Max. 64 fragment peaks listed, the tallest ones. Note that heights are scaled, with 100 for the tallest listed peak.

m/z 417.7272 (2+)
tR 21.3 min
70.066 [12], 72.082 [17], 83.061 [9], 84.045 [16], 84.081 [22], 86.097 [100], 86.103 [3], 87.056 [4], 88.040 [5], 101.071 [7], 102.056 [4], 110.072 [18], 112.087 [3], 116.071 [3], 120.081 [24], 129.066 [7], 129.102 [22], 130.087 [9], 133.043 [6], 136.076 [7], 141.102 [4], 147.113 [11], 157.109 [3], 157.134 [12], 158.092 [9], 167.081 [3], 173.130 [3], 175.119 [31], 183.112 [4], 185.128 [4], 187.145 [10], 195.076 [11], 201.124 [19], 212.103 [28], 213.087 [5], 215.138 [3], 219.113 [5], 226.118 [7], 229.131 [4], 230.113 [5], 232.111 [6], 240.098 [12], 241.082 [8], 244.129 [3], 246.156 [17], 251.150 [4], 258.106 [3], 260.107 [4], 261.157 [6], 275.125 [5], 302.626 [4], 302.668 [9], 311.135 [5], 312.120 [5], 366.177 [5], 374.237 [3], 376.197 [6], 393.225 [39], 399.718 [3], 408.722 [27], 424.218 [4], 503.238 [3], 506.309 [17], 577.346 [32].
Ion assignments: 175.119 y1; 246.156 y2; 393.225 y3; 506.309 y4; 577.346 y5; 258.106 b2; 157.109 y1-H2O; 158.092 y1-NH3; 229.131 y2-NH3; 376.197 y3-NH3; 240.098 b2-H2O; 241.082 b2-NH3; 311.135 b3-H2O; 312.120 b3-NH3; 424.218 b4-H2O; 101.071 a1; 230.113 a2; 408.722 prec-H2O++; 157.134 AL-CO internal; 185.128 AL internal; 219.113 FA internal; 84.045 immonium E-H2O; 86.097 immonium L/I; 102.056 immonium E; 112.087 immonium R-NH3; 120.081 immonium F
Best match: QEALFAR
Confidence: 0.99
Lower-ranked matches: n/a
Modifications: none
Chemical formula: C37H59N11O11
Calculated monoisotopic mass: 833.4396 Da
Error: +0.4 ppm
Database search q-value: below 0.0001
Protein match: Citrate lyase subunit beta protein (A0A068Y3V7)
Taxon: Echinococcus multilocularis

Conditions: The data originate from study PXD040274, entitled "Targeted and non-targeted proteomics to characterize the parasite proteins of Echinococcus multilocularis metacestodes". Material from Echinococcus multilocularis was analysed. Conditions of this sample: material: metacestode vesicle tissue; method: nanoLC C18, Q Exactive, data-dependent label-free. Peptides were generated by digestion with trypsin. Method used for fragmentation: HCD.